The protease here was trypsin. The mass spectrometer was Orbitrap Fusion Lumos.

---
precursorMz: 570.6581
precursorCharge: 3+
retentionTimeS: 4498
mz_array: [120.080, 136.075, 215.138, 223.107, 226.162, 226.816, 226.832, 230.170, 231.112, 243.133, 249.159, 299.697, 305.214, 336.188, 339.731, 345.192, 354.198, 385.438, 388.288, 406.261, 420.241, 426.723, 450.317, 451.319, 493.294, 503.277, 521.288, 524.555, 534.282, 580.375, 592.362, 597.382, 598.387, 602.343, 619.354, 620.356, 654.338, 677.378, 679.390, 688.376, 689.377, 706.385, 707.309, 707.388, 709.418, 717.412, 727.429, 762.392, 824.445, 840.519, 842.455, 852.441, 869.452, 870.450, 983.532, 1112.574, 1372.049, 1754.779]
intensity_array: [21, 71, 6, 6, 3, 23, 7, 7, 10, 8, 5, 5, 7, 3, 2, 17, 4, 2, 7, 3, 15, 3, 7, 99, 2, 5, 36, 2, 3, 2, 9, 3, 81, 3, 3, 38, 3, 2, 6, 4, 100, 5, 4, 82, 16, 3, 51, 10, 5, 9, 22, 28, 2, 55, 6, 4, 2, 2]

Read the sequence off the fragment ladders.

The precursor has m/z 570.6581 and charge 3+, which gives a neutral mass of 1708.952 Da.

Reading the y ions from the C-terminus, with water plus a proton (19.018) as the start:
y1 451.319: +432.301 = K(+304.21)
y2 598.387: +147.068 = F
y3 727.429: +129.042 = E
y4 840.519: +113.090 = L/I
Last y ion to whole peptide (MH+): 869.44 = an unresolved gap

Series: b; read from: N-terminus; start: a proton (1.007):
b1 420.241: +419.234 = D with the terminal +304.21
b2 521.288: +101.047 = T
b3 620.356: +99.068 = V
b4 707.388: +87.032 = S
b5 870.450: +163.062 = Y
b6 983.532: +113.082 = L/I
b7 1112.574: +129.042 = E
From the last b ion to the whole peptide (MH+, less water): 579.38 = a gap consistent with F + K(+304.21)

Matched peptide: [TMTpro]-DTVSYLEFK[TMTpro]. Calculated mass: 1708.953 Da. Caveat: nothing in these steps tells L from I.

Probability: 99%
Peaks accounted for: imm F at 120.080 | imm Y at 136.075 | int(LE-CO) at 215.138 | y1(2+) at 226.162 | int(LE) at 243.133 | y2(2+) at 299.697 | tag ion at 305.214 | b1 at 420.241 | y1 at 451.319 | a2 at 493.294 | b2-H2O at 503.277 | b2 at 521.288 | y2-H2O at 580.375 | a3 at 592.362 | y2 at 598.387 | b3-H2O at 602.343 | b3 at 620.356 | a4 at 679.390 | b4-H2O at 689.377 | b4 at 707.388 | y3-H2O at 709.418 | y3 at 727.429 | y4 at 840.519 | a5 at 842.455 | b5-H2O at 852.441 | b5 at 870.450 | b6 at 983.532 | b7 at 1112.574